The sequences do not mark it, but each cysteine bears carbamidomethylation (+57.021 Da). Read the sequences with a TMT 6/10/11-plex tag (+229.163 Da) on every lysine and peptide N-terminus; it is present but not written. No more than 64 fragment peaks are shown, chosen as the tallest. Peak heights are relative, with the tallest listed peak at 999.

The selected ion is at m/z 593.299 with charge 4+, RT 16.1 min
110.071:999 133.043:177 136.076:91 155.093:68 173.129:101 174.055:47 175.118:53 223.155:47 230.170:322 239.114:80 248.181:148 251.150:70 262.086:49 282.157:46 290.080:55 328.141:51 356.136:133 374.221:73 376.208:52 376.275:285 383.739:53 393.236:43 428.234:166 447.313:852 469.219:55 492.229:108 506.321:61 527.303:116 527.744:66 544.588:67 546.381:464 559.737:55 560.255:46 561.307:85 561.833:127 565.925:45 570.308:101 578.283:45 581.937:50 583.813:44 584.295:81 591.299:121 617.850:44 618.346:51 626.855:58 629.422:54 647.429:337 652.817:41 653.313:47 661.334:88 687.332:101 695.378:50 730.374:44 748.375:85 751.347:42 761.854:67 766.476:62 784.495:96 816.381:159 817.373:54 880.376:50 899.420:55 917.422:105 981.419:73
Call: M[+15.9949]DVCETHLHW[+31.9898]HTVAK [0.85]
Modifications: oxidation on M1 and dioxidation on W10 | Formula: C97[13C]8H162N26[15N]2O30S2 | Explained intensity: 73% | Cleavages seen: 11 of 14 | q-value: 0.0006 | Taxon: Homo sapiens | Measured neutral mass: 2369.167 Da | Stretches of unproven order: M1-D2, C4-E5, H9-W10
Fragment matches:
m/z 110.071: H immonium
m/z 133.043: C(cam) immonium
m/z 223.155: int. HL-CO
m/z 230.170: whole tag
m/z 239.114: int. TH
m/z 251.150: int. HL
m/z 262.086: int. CE-CO
m/z 290.080: int. CE
m/z 328.141: int. HW[+31.9898]-CO
m/z 356.136: int. HW[+31.9898]
m/z 376.275: y1
m/z 383.739: y5-H2O²⁺
m/z 428.234: b2-CH4SO
m/z 447.313: y2
m/z 469.219: int. LHW[+31.9898]
m/z 492.229: b2
m/z 527.303: b3-CH4SO
m/z 546.381: y3
m/z 559.737: b7²⁺
m/z 561.307: y7-H2O²⁺
m/z 570.308: y7²⁺
m/z 591.299: b3
m/z 617.850: y8-H2O²⁺
m/z 618.346: y8-NH3²⁺
m/z 626.855: y8²⁺
m/z 629.422: y4-H2O
m/z 647.429: y4
m/z 687.332: b4-CH4SO
m/z 695.378: y9²⁺
m/z 766.476: y5-H2O
m/z 784.495: y5
m/z 880.376: b5
m/z 917.422: b6-CH4SO
m/z 981.419: b6

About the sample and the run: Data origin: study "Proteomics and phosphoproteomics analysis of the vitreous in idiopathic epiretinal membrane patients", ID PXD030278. Material from Homo sapiens was analysed. Sample details: material: vitreous humor. The proteins underwent trypsin digestion. Instrument = Orbitrap Exploris 480; fragmentation = HCD.